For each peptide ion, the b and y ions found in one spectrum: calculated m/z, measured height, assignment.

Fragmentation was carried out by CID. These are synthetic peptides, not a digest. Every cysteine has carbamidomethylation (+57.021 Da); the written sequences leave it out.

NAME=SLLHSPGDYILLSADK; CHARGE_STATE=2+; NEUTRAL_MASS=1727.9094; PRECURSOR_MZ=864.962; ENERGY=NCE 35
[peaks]
262.140, 1 (y2)
314.207, 1 (b3)
333.177, 2 (y3)
404.203, 1 (b8++)
420.209, 8 (y4)
451.266, 11 (b4)
485.735, 1 (b9++)
519.279, 1 (y9++)
533.293, 5 (y5)
538.298, 26 (b5)
542.277, 1 (b10++)
596.316, 1 (y11++)
598.819, 2 (b11++)
635.351, 1 (b6)
639.832, 1 (y12++)
646.377, 6 (y6)
655.361, 1 (b12++)
692.373, 1 (b7)
698.877, 1 (b13++)
708.362, 37 (y13++)
734.396, 1 (b14++)
759.461, 2 (y7)
764.904, 12 (y14++)
807.400, 9 (b8)
821.446, 1 (y15++)
922.524, 15 (y8)
970.463, 2 (b9)
1037.551, 1 (y9)
1083.547, 6 (b10)
1094.573, 5 (y10)
1191.626, 100 (y11)
1196.631, 6 (b11)
1278.658, 55 (y12)
1309.715, 10 (b12)
1396.747, 3 (b13)
1415.717, 7 (y13)
1467.784, 1 (b14)
1528.801, 1 (y14)
1582.811, 4 (b15)
1641.885, 1 (y15)
//

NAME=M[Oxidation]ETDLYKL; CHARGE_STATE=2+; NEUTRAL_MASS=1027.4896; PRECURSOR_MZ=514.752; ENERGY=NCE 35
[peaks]
260.197, 62 (y2)
277.085, 38 (b2)
326.189, 1 (y5++)
376.713, 2 (y6++)
378.133, 12 (b3)
423.260, 46 (y3)
441.234, 6 (y7++)
449.205, 34 (b7++)
493.160, 24 (b4)
536.344, 25 (y4)
606.244, 26 (b5)
651.371, 30 (y5)
752.419, 94 (y6)
769.307, 100 (b6)
881.461, 8 (y7)
897.402, 24 (b7)
//

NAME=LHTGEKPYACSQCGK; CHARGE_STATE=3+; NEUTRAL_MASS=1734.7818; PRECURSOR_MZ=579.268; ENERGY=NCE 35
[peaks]
204.134, 1 (y2)
205.113, 1 (b4++)
246.615, 1 (y4++)
251.150, 27 (b2)
269.635, 1 (b5++)
290.131, 9 (y5++)
352.198, 4 (b3)
364.165, 2 (y3)
370.147, 1 (y6++)
382.208, 1 (b7++)
463.740, 2 (b8++)
487.197, 2 (y8++)
492.223, 1 (y4)
499.259, 3 (b9++)
535.723, 21 (y9++)
538.262, 2 (b5)
599.771, 4 (y10++)
622.790, 1 (b11++)
664.292, 1 (y11++)
666.357, 1 (b6)
686.819, 1 (b12++)
692.803, 43 (y12++)
739.286, 4 (y6)
743.327, 100 (y13++)
763.410, 1 (b7)
795.345, 3 (b14++)
810.323, 2 (y7)
811.856, 2 (y14++)
973.387, 1 (y8)
997.510, 1 (b9)
1070.439, 5 (y9)
//

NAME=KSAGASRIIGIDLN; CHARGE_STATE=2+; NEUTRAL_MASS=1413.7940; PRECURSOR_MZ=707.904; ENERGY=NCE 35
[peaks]
216.134, 1 (b2)
246.145, 2 (y2)
287.171, 1 (b3)
329.685, 1 (b7++)
344.193, 1 (b4)
361.172, 3 (y3)
386.227, 1 (b8++)
415.230, 2 (b5)
442.769, 4 (b9++)
457.277, 2 (y8++)
471.280, 6 (b10++)
474.256, 1 (y4)
502.262, 1 (b6)
527.822, 25 (b11++)
531.277, 5 (y5)
536.311, 2 (y10++)
585.336, 100 (b12++)
600.341, 1 (y12++)
641.878, 31 (b13++)
644.361, 5 (y6)
658.363, 4 (b7)
757.445, 2 (y7)
771.447, 9 (b8)
884.531, 33 (b9)
913.547, 2 (y8)
941.553, 6 (b10)
1000.579, 5 (y9)
1054.637, 21 (b11)
1071.616, 2 (y10)
1128.637, 4 (y11)
1169.664, 7 (b12)
1199.674, 5 (y12)
1282.748, 2 (b13)
1286.706, 11 (y13)
//

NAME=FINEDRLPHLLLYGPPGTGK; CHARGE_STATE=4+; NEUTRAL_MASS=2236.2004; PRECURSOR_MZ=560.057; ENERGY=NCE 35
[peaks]
204.134, 1 (y2)
230.132, 1 (y5++)
261.160, 5 (b2)
278.658, 26 (y6++)
305.182, 1 (y3)
307.169, 12 (y7++)
362.203, 4 (y4)
375.203, 1 (b3)
388.701, 10 (y8++)
412.556, 3 (b10+++)
418.240, 1 (y12+++)
445.243, 4 (y9++)
450.251, 6 (b11+++)
450.591, 6 (y13+++)
459.256, 66 (y5)
487.945, 11 (b12+++)
488.285, 11 (y14+++)
493.259, 1 (b8++)
501.785, 2 (y10++)
504.245, 13 (b4)
540.319, 4 (y15+++)
542.300, 26 (b13+++)
556.309, 2 (y6)
561.788, 1 (b9++)
578.661, 2 (y16+++)
593.658, 4 (b15+++)
613.330, 28 (y7)
619.272, 1 (b5)
626.856, 1 (y12++)
645.016, 2 (b17+++)
659.690, 18 (y18+++)
674.872, 8 (b11++)
675.382, 11 (y13++)
678.698, 1 (b18+++)
697.385, 2 (y19+++)
697.706, 2 (b19+++)
731.414, 73 (b12++)
731.924, 73 (y14++)
776.394, 8 (y8)
809.975, 1 (y15++)
812.946, 26 (b13++)
841.457, 100 (b14++)
889.478, 1 (y9)
889.983, 1 (b15++)
938.509, 1 (b16++)
989.031, 1 (y18++)
1002.562, 1 (y10)
1017.544, 1 (b18++)
1122.569, 1 (b9)
//

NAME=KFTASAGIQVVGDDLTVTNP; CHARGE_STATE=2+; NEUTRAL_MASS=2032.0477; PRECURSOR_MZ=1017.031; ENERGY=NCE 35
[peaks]
331.161, 3 (y3)
377.218, 3 (b3)
430.230, 3 (y4)
448.255, 3 (b4)
502.282, 1 (b10++)
531.277, 4 (y5)
535.287, 3 (b5)
580.327, 2 (b12++)
606.325, 6 (b6)
644.361, 3 (y6)
663.346, 2 (b7)
695.354, 2 (b14++)
759.388, 4 (y7)
776.430, 22 (b8)
851.954, 15 (b17++)
874.415, 6 (y8)
902.478, 19 (b18++)
904.489, 16 (b9)
931.437, 25 (y9)
959.499, 100 (b19++)
1003.557, 16 (b10)
1030.505, 4 (y10)
1102.625, 41 (b11)
1129.573, 7 (y11)
1159.647, 4 (b12)
1257.632, 11 (y12)
1274.674, 6 (b13)
1370.716, 2 (y13)
1389.701, 5 (b14)
1427.738, 4 (y14)
1498.775, 3 (y15)
1502.785, 8 (b15)
1585.807, 2 (y16)
1603.833, 5 (b16)
1656.844, 1 (y17)
1702.901, 17 (b17)
1757.892, 1 (y18)
1803.949, 10 (b18)
1917.992, 1 (b19)
//

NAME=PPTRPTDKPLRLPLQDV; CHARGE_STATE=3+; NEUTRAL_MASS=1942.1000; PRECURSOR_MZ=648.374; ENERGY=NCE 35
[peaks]
195.113, 2 (b2)
226.634, 1 (b4++)
233.113, 5 (y2)
296.160, 1 (b3)
361.172, 3 (y3)
383.198, 16 (b7++)
447.246, 15 (b8++)
452.262, 4 (b4)
474.256, 4 (y4)
477.293, 2 (y8++)
495.772, 5 (b9++)
549.314, 11 (b5)
552.314, 13 (b10++)
571.309, 65 (y5)
589.866, 91 (y10++)
630.365, 100 (b11++)
684.393, 5 (y6)
686.907, 5 (b12++)
735.433, 2 (b13++)
746.430, 1 (y13++)
765.389, 12 (b7)
791.975, 26 (b14++)
824.481, 7 (y14++)
840.494, 4 (y7)
856.004, 57 (b15++)
875.005, 7 (y15++)
893.484, 9 (b8)
913.518, 28 (b16++)
923.531, 26 (y16++)
953.578, 4 (y8)
1050.631, 12 (y9)
1178.726, 5 (y10)
//

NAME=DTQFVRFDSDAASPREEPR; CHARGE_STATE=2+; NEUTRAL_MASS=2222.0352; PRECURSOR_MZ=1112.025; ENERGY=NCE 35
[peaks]
401.214, 3 (y3)
492.209, 1 (b4)
506.762, 1 (y9++)
530.257, 3 (y4)
564.276, 1 (y10++)
591.277, 1 (b5)
607.792, 1 (y11++)
665.305, 1 (y12++)
686.358, 1 (y5)
747.378, 3 (b6)
783.411, 6 (y6)
847.400, 1 (b15++)
866.424, 1 (y15++)
870.443, 2 (y7)
894.447, 8 (b7)
911.921, 4 (b16++)
941.480, 2 (y8)
976.443, 20 (b17++)
1003.988, 3 (y17++)
1009.474, 65 (b8)
1012.517, 64 (y9)
1024.969, 23 (b18++)
1054.511, 100 (y18++)
1096.506, 11 (b9)
1127.544, 1 (y10)
1211.533, 54 (b10)
1214.576, 42 (y11)
1282.570, 1 (b11)
1329.603, 1 (y12)
1353.607, 2 (b12)
1440.639, 4 (b13)
1476.671, 1 (y13)
1693.793, 3 (b15)
1822.835, 2 (b16)
1951.878, 5 (b17)
//

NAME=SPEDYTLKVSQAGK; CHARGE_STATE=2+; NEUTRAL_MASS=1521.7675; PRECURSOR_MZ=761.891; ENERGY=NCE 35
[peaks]
275.171, 12 (y3)
314.135, 9 (b3)
359.216, 3 (y7++)
403.230, 8 (y4)
429.162, 34 (b4)
466.282, 4 (y9++)
490.262, 63 (y5)
517.264, 1 (b9++)
547.814, 34 (y10++)
560.780, 2 (b10++)
589.330, 76 (y6)
592.225, 17 (b5)
605.327, 51 (y11++)
669.849, 55 (y12++)
688.838, 10 (b13++)
693.273, 12 (b6)
717.425, 100 (y7)
718.375, 99 (y13++)
806.357, 19 (b7)
830.509, 53 (y8)
931.557, 78 (y9)
934.452, 15 (b8)
1033.520, 44 (b9)
1094.620, 60 (y10)
1120.552, 15 (b10)
1209.647, 37 (y11)
1248.611, 17 (b11)
1319.648, 20 (b12)
1338.690, 13 (y12)
1376.669, 12 (b13)
//

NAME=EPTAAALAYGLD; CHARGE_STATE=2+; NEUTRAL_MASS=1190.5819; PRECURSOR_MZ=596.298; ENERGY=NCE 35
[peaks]
227.103, 4 (b2)
247.129, 13 (y2)
304.150, 25 (y3)
328.150, 1 (b3)
399.187, 6 (b4)
467.214, 78 (y4)
470.225, 11 (b5)
538.251, 100 (y5)
541.262, 24 (b6)
651.335, 21 (y6)
654.346, 73 (b7)
722.372, 22 (y7)
725.383, 67 (b8)
793.409, 7 (y8)
864.446, 2 (y9)
888.446, 61 (b9)
945.468, 68 (b10)
1058.552, 16 (b11)
1062.547, 3 (y11)
//